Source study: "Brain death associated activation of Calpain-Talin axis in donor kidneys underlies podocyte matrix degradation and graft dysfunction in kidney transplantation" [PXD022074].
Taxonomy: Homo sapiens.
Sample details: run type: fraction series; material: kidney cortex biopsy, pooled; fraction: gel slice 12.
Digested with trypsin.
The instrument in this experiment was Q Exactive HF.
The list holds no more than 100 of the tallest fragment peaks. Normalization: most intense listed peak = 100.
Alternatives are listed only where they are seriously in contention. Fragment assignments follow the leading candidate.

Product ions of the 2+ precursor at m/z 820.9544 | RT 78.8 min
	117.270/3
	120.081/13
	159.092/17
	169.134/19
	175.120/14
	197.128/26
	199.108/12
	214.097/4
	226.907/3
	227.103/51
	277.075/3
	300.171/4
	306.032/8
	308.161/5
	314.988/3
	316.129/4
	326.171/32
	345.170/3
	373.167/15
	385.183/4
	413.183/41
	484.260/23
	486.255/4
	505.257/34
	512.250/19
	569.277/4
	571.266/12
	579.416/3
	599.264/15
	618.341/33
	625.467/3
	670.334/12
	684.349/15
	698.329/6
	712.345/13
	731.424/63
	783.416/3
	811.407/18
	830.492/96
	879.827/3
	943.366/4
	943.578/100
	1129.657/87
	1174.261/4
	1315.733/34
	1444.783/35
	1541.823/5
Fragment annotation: immonium W (159.092), a2 (169.134), y1 (175.120), b2 (197.128), internal PE-CO (199.108), internal PE (227.103), internal WL (300.171), b3-H2O (308.161), internal EW (316.129), b3 (326.171), internal WW-CO (345.170), internal WW (373.167), internal PEW (413.183), a4 (484.260), y4 (505.257), b4 (512.250), internal PEWW (599.264), y5 (618.341), a5 (670.334), b5 (698.329), internal PEWWL (712.345), y6 (731.424), a6 (783.416), b6 (811.407), y7 (830.492), y8 (943.578), y9 (1129.657), y10 (1315.733), y11 (1444.783), y12 (1541.823)
Suggested sequence: VPEWWLVILGC[Carbamidomethyl]IR, 0.99
Modifications: carbamidomethylation on C11 | Chemical formula: C79H121N19O17S | Monoisotopic mass: 1639.8909 Da | Precursor error: +2.1 ppm | Observed mass: 1639.894 Da | Residues whose order the peaks leave open: G10-I12